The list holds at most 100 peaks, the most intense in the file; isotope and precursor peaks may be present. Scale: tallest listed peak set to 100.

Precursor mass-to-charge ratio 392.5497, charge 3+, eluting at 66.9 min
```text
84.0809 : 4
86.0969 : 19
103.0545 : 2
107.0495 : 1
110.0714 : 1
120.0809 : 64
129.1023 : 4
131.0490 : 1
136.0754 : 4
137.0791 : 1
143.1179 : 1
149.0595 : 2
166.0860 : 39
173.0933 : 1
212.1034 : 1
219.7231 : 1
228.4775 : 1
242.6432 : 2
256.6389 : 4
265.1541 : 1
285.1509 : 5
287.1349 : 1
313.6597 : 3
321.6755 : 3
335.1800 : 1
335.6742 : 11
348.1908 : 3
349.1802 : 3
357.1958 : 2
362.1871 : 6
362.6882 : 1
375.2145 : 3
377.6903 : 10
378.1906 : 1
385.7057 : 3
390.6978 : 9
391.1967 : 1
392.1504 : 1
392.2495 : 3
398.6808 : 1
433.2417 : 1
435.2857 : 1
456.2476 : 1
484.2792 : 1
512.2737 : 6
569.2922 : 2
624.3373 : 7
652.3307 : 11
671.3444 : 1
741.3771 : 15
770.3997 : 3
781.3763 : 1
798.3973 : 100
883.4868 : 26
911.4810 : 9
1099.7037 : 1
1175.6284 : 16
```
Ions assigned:
  86.10 imm. L/I
  110.07 imm. H
  120.08 imm. F
  166.09 y1
  173.09 internal TA
  256.64 b4²⁺
  265.15 y2
  285.15 b5²⁺
  287.13 internal GTAG
  335.67 b6²⁺
  362.19 b7-H2O²⁺
  362.69 b7-H2O²⁺ 13C
  375.21 b3
  390.70 b8-H2O²⁺
  391.20 b8-H2O²⁺ 13C
  456.25 b9²⁺
  484.28 a4
  512.27 b4
  569.29 b5
  652.33 b6-H2O
  741.38 b7
  770.40 a8
  781.38 b8-NH3
  798.40 b8
  883.49 a9
  911.48 b9
  1175.63 p
Possible sequences:
#1 RFAHGTAGLVF [very high]
PTMs: none
Calculated monoisotopic mass: 1174.6247 Da
Intensity explained: 84%
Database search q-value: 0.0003
Protein: Heme A synthase COX15 (COX15, Q7KZN9)
Neutral mass: 1174.627 Da
Order taken from the database: R1-A3

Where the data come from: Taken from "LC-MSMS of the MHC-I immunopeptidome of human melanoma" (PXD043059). Sample from Homo sapiens. Experimental condition: extract: MHC class I immunoprecipitated peptides. The analysis was done without digesting the sample with a protease. The measurements were made on orbitrap.